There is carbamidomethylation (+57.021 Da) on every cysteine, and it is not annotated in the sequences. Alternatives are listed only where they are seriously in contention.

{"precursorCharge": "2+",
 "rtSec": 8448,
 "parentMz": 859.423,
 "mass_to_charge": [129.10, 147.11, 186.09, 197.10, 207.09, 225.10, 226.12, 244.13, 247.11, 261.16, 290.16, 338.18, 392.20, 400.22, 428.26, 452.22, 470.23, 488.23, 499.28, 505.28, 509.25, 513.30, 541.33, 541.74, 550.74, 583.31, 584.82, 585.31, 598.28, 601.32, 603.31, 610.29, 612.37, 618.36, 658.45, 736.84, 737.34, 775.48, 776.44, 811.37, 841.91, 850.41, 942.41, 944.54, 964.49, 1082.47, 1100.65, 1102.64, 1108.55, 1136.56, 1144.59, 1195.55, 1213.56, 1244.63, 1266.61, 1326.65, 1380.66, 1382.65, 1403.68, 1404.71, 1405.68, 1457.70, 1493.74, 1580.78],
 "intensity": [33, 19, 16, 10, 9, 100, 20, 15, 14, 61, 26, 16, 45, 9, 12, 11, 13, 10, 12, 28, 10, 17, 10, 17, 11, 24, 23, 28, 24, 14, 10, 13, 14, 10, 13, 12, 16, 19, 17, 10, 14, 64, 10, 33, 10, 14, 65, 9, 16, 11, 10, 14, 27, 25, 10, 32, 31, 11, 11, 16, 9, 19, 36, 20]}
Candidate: HSLGGGTGSGMGTLLMNK
Assignment confidence: 99%
Runners-up: n/a
Calculated mass: 1716.8287 Da
Cleavages seen: 14 of 17
Organism: Homo sapiens
Observed mass: 1716.831 Da
Order not shown by the fragments: G8-S9, G12-T13
Explained peaks:
  129.10 y1-H2O
  147.11 y1
  197.10 a2
  207.09 b2-H2O
  225.10 b2
  244.13 y2-NH3
  261.16 y2
  338.18 b3
  392.20 y3
  452.22 b5
  505.28 y4
  509.25 b6
  541.74 b13-H2O^2
  550.74 b13^2
  598.28 b14-H2O^2
  610.29 b7
  618.36 y5
  776.44 y7
  811.37 b10
  850.41 precursor-H2O^2
  942.41 b11
  964.49 y9
  1082.47 b13-H2O
  1108.55 y11
  1195.55 b14-H2O
  1213.56 b14
  1266.61 y13
  1326.65 b15
  1380.66 y15
  1457.70 b16
  1493.74 y16
  1580.78 y17

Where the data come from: Biological source: Homo sapiens. Peptides were fragmented with HCD.